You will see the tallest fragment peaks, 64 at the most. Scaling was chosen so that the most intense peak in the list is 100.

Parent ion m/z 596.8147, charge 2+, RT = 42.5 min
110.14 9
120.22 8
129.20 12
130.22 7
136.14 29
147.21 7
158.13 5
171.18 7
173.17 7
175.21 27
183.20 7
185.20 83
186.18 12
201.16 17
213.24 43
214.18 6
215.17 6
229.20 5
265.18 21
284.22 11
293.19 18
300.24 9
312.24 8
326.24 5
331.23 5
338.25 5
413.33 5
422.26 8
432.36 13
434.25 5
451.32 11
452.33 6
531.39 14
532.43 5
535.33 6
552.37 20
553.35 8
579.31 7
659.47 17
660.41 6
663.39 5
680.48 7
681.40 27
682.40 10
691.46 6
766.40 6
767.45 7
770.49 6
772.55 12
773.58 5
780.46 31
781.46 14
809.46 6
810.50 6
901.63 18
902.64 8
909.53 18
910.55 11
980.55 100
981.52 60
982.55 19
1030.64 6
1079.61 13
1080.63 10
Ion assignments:
y1	175.21
y3	451.32
y4	552.37
y5	681.40
y6	780.46
y7	909.53
y8	980.55
y9	1079.61
b2	213.24
b3	284.22
b4	413.33
y1-NH3	158.13
y3-NH3	434.25
y4-NH3	535.33
y5-H2O	663.39
y9-H2O 2+	531.39
a2	185.20
imm(F)	120.22
y4 M+1	553.35
y5 M+1	682.40
y6 M+1	781.46
y7 M+1	910.55
y8 M+1	981.52
y9 M+1	1080.63
Best match: IVAEVETFER - almost certain
Chemical formula: C53H85N13O18; Share of listed intensity explained: 59%; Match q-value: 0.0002; Protein match: Dynein heavy chain, putative (Tb11.02.0760, Q386I6); Position in protein: 3205-3214; Protein's organism: Trypanosoma brucei; Order taken from the database: F8-E9

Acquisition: The sample material stems from Trypanosoma brucei. Biotin labelling (100 µM, 20 min), mitochondrial isolation, streptavidin bead pulldown, SDS-aided on-bead precipitation and trypsin digestion; nano-LC on a 65 cm CSH C18 column, Orbitrap Fusion Lumos, DDA with HCD and ion trap MS2. Enzyme used for proteolysis: trypsin. Tandem mass spectra were obtained on Orbitrap Fusion Lumos by means of HCD fragmentation. MS2 resolution: low (0.5 m/z tolerance).